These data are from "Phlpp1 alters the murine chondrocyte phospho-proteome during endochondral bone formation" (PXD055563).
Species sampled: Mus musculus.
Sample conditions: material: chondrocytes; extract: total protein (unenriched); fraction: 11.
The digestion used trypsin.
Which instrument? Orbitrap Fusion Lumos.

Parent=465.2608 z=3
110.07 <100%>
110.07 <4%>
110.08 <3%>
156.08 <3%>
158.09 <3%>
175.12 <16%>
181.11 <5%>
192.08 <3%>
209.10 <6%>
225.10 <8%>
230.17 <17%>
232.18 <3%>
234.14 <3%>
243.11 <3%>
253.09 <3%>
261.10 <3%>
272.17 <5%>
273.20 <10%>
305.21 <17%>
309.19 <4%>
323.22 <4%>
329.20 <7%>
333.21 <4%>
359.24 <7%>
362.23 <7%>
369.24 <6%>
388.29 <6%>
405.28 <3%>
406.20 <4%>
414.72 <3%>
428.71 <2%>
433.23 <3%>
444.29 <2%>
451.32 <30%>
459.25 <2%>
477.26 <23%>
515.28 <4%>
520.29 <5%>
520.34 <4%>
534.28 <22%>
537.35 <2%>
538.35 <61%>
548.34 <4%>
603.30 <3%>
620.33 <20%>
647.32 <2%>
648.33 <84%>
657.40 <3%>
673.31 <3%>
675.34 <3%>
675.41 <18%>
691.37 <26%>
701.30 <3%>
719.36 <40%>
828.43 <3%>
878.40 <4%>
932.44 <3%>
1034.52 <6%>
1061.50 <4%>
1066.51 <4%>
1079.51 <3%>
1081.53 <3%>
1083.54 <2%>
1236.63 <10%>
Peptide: (tmtpro)-GDGNAHSK(tmtpro) [very high]
Elemental formula: C46[13C]14H98N14[15N]4O19
Precursor mass error: -0.1 ppm
Matched intensity: 72%
Bonds covered: 7 of 7
Organism: Mus musculus
Neutral mass: 1392.761 Da
Residues the ladder does not order: none
Fragment ions: 110.07 -> imm. H | 181.11 -> AH-CO internal | 209.10 -> AH internal | 225.10 -> HS internal | 243.11 -> GNA internal | 305.21 -> tag ion | 329.20 -> y3-H2O^2 | 362.23 -> b1 | 428.71 -> b6^2 | 451.32 -> y1 | 477.26 -> b2 | 520.34 -> y2-H2O | 534.28 -> b3 | 538.35 -> y2 | 620.33 -> a4 | 648.33 -> b4 | 657.40 -> y3-H2O | 675.41 -> y3 | 691.37 -> a5 | 719.36 -> b5
Another precursor seems to contribute: (tmtpro)-REQSNDIAR (3+, m/z 464.92): 175.12 -> y1 | 359.24 -> y3 | 675.34 -> y6 | 932.44 -> y8 | 1034.52 -> b6